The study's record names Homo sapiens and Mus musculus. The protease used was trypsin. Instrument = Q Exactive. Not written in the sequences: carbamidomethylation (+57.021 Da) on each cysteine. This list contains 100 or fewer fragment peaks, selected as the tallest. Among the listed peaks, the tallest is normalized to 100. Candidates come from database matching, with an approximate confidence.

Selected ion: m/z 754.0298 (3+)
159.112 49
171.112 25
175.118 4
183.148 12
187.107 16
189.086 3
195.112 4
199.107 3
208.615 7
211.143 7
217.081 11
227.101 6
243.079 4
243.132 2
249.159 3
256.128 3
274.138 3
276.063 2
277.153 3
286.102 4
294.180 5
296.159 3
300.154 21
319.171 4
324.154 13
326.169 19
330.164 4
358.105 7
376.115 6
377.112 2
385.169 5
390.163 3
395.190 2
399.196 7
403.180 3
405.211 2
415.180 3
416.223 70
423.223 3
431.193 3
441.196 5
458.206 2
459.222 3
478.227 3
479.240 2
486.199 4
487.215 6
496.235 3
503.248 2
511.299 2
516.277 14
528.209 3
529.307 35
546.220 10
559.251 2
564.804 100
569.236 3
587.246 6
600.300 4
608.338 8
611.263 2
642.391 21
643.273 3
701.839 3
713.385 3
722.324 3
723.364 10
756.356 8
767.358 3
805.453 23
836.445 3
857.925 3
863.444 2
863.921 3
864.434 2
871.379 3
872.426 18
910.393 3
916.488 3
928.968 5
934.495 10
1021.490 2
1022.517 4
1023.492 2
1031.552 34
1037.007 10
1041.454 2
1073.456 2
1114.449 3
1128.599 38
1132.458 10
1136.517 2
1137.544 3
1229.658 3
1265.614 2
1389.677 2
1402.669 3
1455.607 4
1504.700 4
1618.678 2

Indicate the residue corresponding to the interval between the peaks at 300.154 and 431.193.
The observed gap, 131.039, agrees with the residue mass of methionine (M), 131.040.

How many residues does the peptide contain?
Peptide length = 20 residues.

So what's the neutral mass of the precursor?
The value is 2259.068 Da, the product of (m/z − 1.00728) and 3.

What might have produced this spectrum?
GLEMDPIDCTPPEYILPGSR - firm

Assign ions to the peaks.
171.112 [b2]; 175.118 [y1]; 183.148 [int(PI-CO)]; 195.112 [int(PP)]; 199.107 [int(TP)]; 208.615 [y4++]; 211.143 [int(PI)]; 227.101 [int(PE)]; 243.132 [int(LE)]; 249.159 [int(YI-CO)]; 276.063 [int(DC)]; 277.153 [int(YI)]; 296.159 [int(TPP)]; 300.154 [b3]; 319.171 [y3]; 324.154 [int(PPE)]; 326.169 [int(DPI)]; 358.105 [int(EMD-H2O)]; 376.115 [int(EMD)]; 377.112 [int(DCT)]; 390.163 [int(PEY)]; 399.196 [y4-NH3]; 416.223 [y4]; 431.193 [b4]; 441.196 [int(DPID)]; 486.199 [int(PIDC)]; 487.215 [int(PPEY)]; 503.248 [int(PEYI)]; 511.299 [y5-H2O]; 516.277 [y9++]; 528.209 [b5-H2O]; 529.307 [y5]; 546.220 [b5]; 564.804 [y10++]; 587.246 [int(PIDCT)]; 600.300 [int(PPEYI)]; 642.391 [y6]; 643.273 [b6]; 713.385 [int(PPEYIL)]; 756.356 [b7]; 805.453 [y7]; 857.925 [y15++]; 871.379 [b8]; 916.488 [y8-H2O]; 934.495 [y8]; 1031.552 [y9]; 1114.449 [b10-H2O]; 1128.599 [y10]; 1132.458 [b10]; 1389.677 [y12]; 1455.607 [b13]; 1504.700 [y13]; 1618.678 [b14]

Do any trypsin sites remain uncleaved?
Zero missed sites.

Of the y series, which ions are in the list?
y1, y3, y4, y5, y6, y7, y8, y9, y10, y12, y13 and y15.

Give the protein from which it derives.
Clustered mitochondria protein homolog (CLUH, O75153, Homo sapiens), residues 176 to 195; number of other genes with the same peptide: 1.

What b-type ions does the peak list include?
b2, b3, b4, b5, b6, b7, b8, b10, b13 and b14.